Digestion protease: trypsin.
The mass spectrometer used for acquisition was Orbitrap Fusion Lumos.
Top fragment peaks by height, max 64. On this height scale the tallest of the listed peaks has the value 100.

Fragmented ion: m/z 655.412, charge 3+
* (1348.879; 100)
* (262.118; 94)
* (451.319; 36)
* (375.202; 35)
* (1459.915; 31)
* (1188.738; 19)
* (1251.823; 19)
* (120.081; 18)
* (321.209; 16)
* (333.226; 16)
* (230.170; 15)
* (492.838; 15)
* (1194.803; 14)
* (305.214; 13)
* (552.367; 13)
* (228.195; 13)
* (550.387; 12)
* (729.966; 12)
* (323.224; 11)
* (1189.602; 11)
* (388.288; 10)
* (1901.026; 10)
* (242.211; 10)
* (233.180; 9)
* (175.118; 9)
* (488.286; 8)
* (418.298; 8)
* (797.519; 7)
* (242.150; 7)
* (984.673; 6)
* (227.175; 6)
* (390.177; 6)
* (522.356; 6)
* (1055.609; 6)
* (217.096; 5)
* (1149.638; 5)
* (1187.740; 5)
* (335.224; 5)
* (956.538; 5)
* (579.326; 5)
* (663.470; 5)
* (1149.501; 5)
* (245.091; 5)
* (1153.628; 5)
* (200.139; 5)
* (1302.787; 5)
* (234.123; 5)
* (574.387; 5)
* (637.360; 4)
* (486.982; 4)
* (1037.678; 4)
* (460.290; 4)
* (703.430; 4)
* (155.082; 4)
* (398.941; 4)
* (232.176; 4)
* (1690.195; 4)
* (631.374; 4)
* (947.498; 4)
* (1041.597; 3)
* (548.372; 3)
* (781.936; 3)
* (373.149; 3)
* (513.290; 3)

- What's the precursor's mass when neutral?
  The calculation (m/z − 1.00728) × 3 returns 1963.214 Da.

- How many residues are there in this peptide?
  12 residues in total.

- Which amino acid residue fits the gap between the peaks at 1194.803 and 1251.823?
  Gap: 57.020 | Match: glycine (G) | Residue mass: 57.021

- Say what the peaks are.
  451.32 → y1+
552.37 → y2+
984.67 → y3+
492.84 → y3++
1194.80 → y5+
1251.82 → y6+
1348.88 → y7+
262.12 → b2+
375.20 → b3+
488.29 → b4+
1459.92 → y8-NH3+
729.97 → y8-H2O++
245.09 → b2-NH3+
234.12 → a2+
460.29 → a4+
155.08 → internal-PG
227.18 → internal-II
242.15 → internal-IQ
797.52 → internal-PGPIK[TMTpro]
120.08 → imm. F
305.21 → cleaved tag

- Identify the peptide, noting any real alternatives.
  FNIIQPGPIK[TMTpro]TK[TMTpro]
Reliability: 99%

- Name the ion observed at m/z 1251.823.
  The peak at m/z 1251.823 belongs to y6+, i.e. the last 6 residues (GPIKTK), charge 1+.

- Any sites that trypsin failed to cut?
  Missed cleavages: 1; C-terminal to K10.

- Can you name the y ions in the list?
  y1, y2, y3, y5, y6 and y7.